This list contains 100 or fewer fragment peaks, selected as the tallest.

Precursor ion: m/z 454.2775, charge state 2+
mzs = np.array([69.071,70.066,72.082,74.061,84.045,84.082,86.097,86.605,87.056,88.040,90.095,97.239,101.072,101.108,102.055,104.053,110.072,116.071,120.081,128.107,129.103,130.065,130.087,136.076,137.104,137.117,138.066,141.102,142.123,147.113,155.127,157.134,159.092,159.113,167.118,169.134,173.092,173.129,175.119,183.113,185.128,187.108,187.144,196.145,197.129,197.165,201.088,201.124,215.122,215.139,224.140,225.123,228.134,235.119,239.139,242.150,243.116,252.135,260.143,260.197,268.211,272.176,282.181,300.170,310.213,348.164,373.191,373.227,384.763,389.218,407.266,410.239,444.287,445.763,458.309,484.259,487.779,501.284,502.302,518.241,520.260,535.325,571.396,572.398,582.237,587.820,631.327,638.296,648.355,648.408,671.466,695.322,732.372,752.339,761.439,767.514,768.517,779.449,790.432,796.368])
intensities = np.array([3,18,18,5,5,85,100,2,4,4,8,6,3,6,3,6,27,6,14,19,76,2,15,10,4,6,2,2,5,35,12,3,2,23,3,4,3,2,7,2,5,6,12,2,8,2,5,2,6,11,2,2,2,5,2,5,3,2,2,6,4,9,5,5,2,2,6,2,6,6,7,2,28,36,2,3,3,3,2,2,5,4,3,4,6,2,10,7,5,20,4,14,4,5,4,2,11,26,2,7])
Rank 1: KMLQFIK, probability 99%
Molecular formula: C43H74N10O9S
Error: +4.8 ppm
Matched intensity: 54%
Cleavages seen: 6 of 6
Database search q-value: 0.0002
Source protein: Phosphoacetylglucosamine mutase (nst, Q9VTZ4)
Taxon: Drosophila melanogaster
Fragment matches: Q-NH3 immonium = 84.045; K-NH3 immonium = 84.082; L/I immonium = 86.097; Q immonium = 101.072; a1 = 101.108; M immonium = 104.053; F immonium = 120.081; y1-H2O = 129.103; y1-NH3 = 130.087; y1 = 147.113; b2-NH3 = 243.116; b2 = 260.143; y2 = 260.197; int. MLQ = 373.191; b3 = 373.227; int. LQF = 389.218; y3 = 407.266; p-NH3²⁺ = 445.763; b4-NH3 = 484.259; b4 = 501.284; int. LQFI = 502.302; int. MLQF = 520.260; y4 = 535.325; b5-NH3 = 631.327; b5 = 648.355; y5 = 648.408; b6 = 761.439; y6 = 779.449

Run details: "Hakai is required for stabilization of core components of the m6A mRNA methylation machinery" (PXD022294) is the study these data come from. The analysed material came from Drosophila melanogaster. Conditions of this sample: strain: S2R+; material: cells; silac mix: Hakai knockdown (heavy) vs lacZ control knockdown (light), forward. Proteolytic enzyme: trypsin. Measured on Q Exactive Plus (HCD).